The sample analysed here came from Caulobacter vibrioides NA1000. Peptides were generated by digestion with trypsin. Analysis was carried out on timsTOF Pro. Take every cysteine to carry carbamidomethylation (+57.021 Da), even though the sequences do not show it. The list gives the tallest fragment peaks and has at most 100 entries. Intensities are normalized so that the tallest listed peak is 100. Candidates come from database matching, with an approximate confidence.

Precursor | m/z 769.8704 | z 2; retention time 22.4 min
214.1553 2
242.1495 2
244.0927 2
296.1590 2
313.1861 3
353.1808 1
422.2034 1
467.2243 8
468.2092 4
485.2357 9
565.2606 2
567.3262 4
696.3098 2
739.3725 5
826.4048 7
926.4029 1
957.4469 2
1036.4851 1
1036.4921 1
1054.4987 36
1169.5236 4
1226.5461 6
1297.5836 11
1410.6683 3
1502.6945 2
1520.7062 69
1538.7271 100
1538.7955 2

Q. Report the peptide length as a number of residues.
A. Number of residues: 14.

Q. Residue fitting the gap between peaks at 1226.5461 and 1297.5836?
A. Here the gap is 71.0375, a match for alanine (A) with its residue mass of 71.0371.

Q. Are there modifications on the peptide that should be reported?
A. The answer is no.

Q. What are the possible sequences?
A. {"QLAGDPMSGDTYRK": "99%"}

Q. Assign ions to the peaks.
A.
- 214.1553: a2
- 242.1495: b2
- 244.0927: AGD internal
- 296.1590: b3-NH3
- 313.1861: b3
- 353.1808: b4-NH3
- 467.2243: b5-H2O
- 468.2092: b5-NH3
- 485.2357: b5
- 565.2606: b6-NH3
- 567.3262: y4
- 739.3725: y6
- 826.4048: y7
- 957.4469: y8
- 1036.4851: y9-H2O
- 1054.4987: y9
- 1169.5236: y10
- 1226.5461: y11
- 1297.5836: y12
- 1410.6683: y13
- 1538.7271: precursor

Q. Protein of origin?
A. 30S ribosomal protein S1 (CCNA_03702, A0A0H3CCW5), residues 445 to 458.